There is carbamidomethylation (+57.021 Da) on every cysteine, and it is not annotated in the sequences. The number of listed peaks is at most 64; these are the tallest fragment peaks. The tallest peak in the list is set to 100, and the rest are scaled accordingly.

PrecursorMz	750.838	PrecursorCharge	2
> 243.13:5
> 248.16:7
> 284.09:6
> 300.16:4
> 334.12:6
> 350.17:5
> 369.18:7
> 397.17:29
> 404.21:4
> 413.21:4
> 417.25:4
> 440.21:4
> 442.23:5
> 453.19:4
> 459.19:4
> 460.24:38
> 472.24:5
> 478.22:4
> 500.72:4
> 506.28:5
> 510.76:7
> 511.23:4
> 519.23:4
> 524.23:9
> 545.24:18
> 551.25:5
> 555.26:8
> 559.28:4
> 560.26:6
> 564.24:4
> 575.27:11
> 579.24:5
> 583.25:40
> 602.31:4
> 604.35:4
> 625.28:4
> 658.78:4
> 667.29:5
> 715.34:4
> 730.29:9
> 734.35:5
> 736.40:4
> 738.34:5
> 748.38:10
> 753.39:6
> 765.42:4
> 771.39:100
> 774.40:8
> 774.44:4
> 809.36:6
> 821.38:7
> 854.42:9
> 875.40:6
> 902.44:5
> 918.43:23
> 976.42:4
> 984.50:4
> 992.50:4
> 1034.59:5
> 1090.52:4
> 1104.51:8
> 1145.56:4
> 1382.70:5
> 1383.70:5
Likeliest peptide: EN(-nh3)GLWM(ox)PVDPDTK (confidence 70%)
Neutral mass: 1499.661 Da
Annotation: 771.39 (y7) | 583.25 (b5) | 460.24 (y4) | 397.17 (b4) | 918.43 (y8) | 575.27 (y5) | 524.23 (int. PVDPD) | 854.42 (y8-CH4SO) | 730.29 (b6) | 555.26 (a5) | 1104.51 (y9) | 369.18 (a4) | 248.16 (y2) | 284.09 (b3) | 334.12 (int. WM(ox)) | 442.23 (y4-H2O) | 625.28 (int. PVDPDT) | 459.19 (int. M(ox)PVD)

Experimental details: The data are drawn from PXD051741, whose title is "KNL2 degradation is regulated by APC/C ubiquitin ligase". The biological source of the sample is Arabidopsis thaliana. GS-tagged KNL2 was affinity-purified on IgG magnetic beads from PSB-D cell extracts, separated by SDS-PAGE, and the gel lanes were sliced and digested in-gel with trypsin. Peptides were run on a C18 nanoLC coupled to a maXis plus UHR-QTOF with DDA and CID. Sample conditions: extract: IgG bead affinity purification, in-gel tryptic digest. Protease for the digest: trypsin. Analysis was carried out on maXis.